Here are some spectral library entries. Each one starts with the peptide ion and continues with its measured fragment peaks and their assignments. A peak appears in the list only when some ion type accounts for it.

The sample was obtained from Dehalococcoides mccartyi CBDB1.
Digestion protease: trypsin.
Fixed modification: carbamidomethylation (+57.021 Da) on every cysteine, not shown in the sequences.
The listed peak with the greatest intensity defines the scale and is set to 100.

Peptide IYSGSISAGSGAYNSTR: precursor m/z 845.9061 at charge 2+
m/z: 136.076 | ab: 8 | label: imm Y; m/z: 232.093 | ab: 5 | label: internal-SGS; m/z: 249.160 | ab: 30 | label: a2; m/z: 277.154 | ab: 16 | label: b2; m/z: 345.176 | ab: 4 | label: internal-SGSI; m/z: 363.199 | ab: 8 | label: y3; m/z: 364.187 | ab: 6 | label: b3; m/z: 477.243 | ab: 6 | label: y4; m/z: 480.245 | ab: 5 | label: a5; m/z: 490.229 | ab: 17 | label: b5-18;
m/z: 508.241 | ab: 9 | label: b5; m/z: 593.329 | ab: 5 | label: a6; m/z: 603.314 | ab: 6 | label: b6-18; m/z: 621.326 | ab: 6 | label: b6; m/z: 640.302 | ab: 6 | label: y5; m/z: 711.345 | ab: 7 | label: y6; m/z: 768.362 | ab: 19 | label: y7; m/z: 855.397 | ab: 12 | label: y8; m/z: 912.418 | ab: 62 | label: y9; m/z: 983.453 | ab: 32 | label: y10;
m/z: 1052.473 | ab: 4 | label: y11-18; m/z: 1053.476 | ab: 5 | label: y11-18 iso1; m/z: 1070.486 | ab: 100 | label: y11; m/z: 1183.574 | ab: 24 | label: y12; m/z: 1270.606 | ab: 6 | label: y13; m/z: 1271.600 | ab: 8 | label: y13 iso1; m/z: 1327.622 | ab: 12 | label: y14; m/z: 1414.661 | ab: 23 | label: y15
Est. probability: 0.99

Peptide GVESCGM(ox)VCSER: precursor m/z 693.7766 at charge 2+
m/z: 129.102 | ab: 62 | label: a2; m/z: 157.097 | ab: 33 | label: b2; m/z: 175.119 | ab: 14 | label: y1; m/z: 248.070 | ab: 7 | label: internal-SC; m/z: 286.139 | ab: 14 | label: b3; m/z: 373.172 | ab: 8 | label: b4; m/z: 391.193 | ab: 39 | label: y3; m/z: 507.695 | ab: 24 | label: y8^2+; m/z: 515.194 | ab: 8 | label: b5-18; m/z: 551.225 | ab: 68 | label: y4;
m/z: 606.724 | ab: 10 | label: y10-18^2+; m/z: 615.732 | ab: 11 | label: y10^2+; m/z: 650.294 | ab: 39 | label: y5; m/z: 661.777 | ab: 19 | label: parent-64^2+; m/z: 684.773 | ab: 16 | label: parent-18^2+; m/z: 790.351 | ab: 12 | label: y7-64; m/z: 797.331 | ab: 17 | label: y6; m/z: 836.336 | ab: 7 | label: b8; m/z: 854.352 | ab: 100 | label: y7; m/z: 950.387 | ab: 23 | label: y8-64;
m/z: 1014.377 | ab: 42 | label: y8; m/z: 1037.416 | ab: 22 | label: y9-64; m/z: 1101.413 | ab: 83 | label: y9; m/z: 1166.457 | ab: 10 | label: y10-64; m/z: 1212.445 | ab: 12 | label: b11; m/z: 1230.451 | ab: 39 | label: y10
Est. probability: 0.99

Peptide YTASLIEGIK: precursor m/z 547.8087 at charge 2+
m/z: 130.086 | ab: 1 | label: y1-17; m/z: 136.076 | ab: 39 | label: imm Y; m/z: 147.113 | ab: 3 | label: y1; m/z: 237.124 | ab: 46 | label: a2; m/z: 247.108 | ab: 15 | label: b2-18; m/z: 265.119 | ab: 24 | label: b2; m/z: 317.219 | ab: 7 | label: y3; m/z: 318.145 | ab: 9 | label: b3-18; m/z: 373.208 | ab: 1 | label: internal-TASL; m/z: 385.245 | ab: 1 | label: internal-ASLI;
m/z: 405.177 | ab: 2 | label: b4-18; m/z: 423.188 | ab: 2 | label: b4; m/z: 446.262 | ab: 7 | label: y4; m/z: 457.273 | ab: 1 | label: y9-18^2+; m/z: 538.805 | ab: 8 | label: parent-18^2+; m/z: 559.347 | ab: 11 | label: y5; m/z: 672.430 | ab: 10 | label: y6; m/z: 759.463 | ab: 30 | label: y7; m/z: 812.490 | ab: 2 | label: y8-18; m/z: 830.500 | ab: 100 | label: y8;
m/z: 913.538 | ab: 3 | label: y9-18; m/z: 931.548 | ab: 33 | label: y9
Est. probability: 0.99

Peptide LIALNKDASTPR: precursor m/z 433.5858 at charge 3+
m/z: 157.134 | ab: 30 | label: internal-IA-28; m/z: 175.119 | ab: 23 | label: y1; m/z: 185.129 | ab: 10 | label: internal-IA; m/z: 199.181 | ab: 100 | label: a2; m/z: 227.175 | ab: 11 | label: b2; m/z: 243.145 | ab: 9 | label: internal-NK; m/z: 272.172 | ab: 8 | label: y2; m/z: 298.212 | ab: 4 | label: b3; m/z: 299.172 | ab: 6 | label: internal-ALN; m/z: 373.220 | ab: 6 | label: y3;
m/z: 387.709 | ab: 11 | label: y7^2+; m/z: 436.220 | ab: 8 | label: y8-17^2+; m/z: 444.731 | ab: 22 | label: y8^2+; m/z: 460.252 | ab: 15 | label: y4; m/z: 492.757 | ab: 5 | label: y9-17^2+; m/z: 501.273 | ab: 18 | label: y9^2+; m/z: 527.787 | ab: 4 | label: y10-18^2+; m/z: 528.279 | ab: 10 | label: y10-17^2+; m/z: 531.289 | ab: 37 | label: y5; m/z: 536.791 | ab: 88 | label: y10^2+;
m/z: 584.330 | ab: 4 | label: y11-18^2+; m/z: 593.334 | ab: 13 | label: y11^2+; m/z: 593.836 | ab: 14 | label: y11^2+ iso1; m/z: 646.316 | ab: 60 | label: y6; m/z: 774.411 | ab: 21 | label: y7; m/z: 871.433 | ab: 9 | label: y8-17; m/z: 888.454 | ab: 20 | label: y8
Est. probability: 0.99